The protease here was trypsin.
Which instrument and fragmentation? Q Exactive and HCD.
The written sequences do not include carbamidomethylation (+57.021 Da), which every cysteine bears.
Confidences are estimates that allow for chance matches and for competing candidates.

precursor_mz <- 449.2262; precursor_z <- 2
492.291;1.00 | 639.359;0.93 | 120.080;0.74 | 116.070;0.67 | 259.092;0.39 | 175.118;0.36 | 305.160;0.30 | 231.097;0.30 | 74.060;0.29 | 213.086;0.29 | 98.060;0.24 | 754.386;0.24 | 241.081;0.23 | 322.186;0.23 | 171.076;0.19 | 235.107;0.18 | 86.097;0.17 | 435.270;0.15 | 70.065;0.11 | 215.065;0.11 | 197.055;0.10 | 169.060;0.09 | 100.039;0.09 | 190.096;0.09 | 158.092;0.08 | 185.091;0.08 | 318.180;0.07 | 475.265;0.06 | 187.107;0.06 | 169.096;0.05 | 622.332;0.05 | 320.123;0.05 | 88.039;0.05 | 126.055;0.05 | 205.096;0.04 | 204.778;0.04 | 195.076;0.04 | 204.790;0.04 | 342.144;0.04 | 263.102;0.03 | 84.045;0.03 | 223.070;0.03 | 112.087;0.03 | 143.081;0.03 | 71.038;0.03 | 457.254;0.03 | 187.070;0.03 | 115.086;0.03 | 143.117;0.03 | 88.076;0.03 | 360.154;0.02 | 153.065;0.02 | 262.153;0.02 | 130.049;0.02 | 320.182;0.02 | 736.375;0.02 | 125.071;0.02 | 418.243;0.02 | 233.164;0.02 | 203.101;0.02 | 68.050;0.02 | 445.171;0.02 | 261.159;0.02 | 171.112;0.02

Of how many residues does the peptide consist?
Residue count: 7.

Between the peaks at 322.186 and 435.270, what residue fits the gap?
Observed 113.084, residue mass 113.084, matched to leucine or isoleucine (L/I).

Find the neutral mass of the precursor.
The calculation (m/z − 1.00728) × 2 returns 896.438 Da.

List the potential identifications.
  [Acetyl]-TDFGIFR (fairly confident)

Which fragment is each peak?
immonium T 74.060
immonium L/I 86.097
immonium D 88.039
immonium R-NH3 112.087
a1 116.070
immonium F 120.080
internal GI-CO 143.117
y1-NH3 158.092
internal GI 171.112
y1 175.118
internal FG 205.096
a2 231.097
internal IF-CO 233.164
internal DF-CO 235.107
b2-H2O 241.081
b2 259.092
internal IF 261.159
internal DF 263.102
y2-NH3 305.160
internal FGI 318.180
internal DFG 320.123
y5^2 320.182
y2 322.186
y3-NH3 418.243
y3 435.270
b4-H2O 445.171
y4-NH3 475.265
y4 492.291
y5-NH3 622.332
y5 639.359
y6-H2O 736.375
y6 754.386

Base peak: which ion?
The ion y4 gives the peak at m/z 492.291; it corresponds to the last 4 residues (GIFR), charge 1+.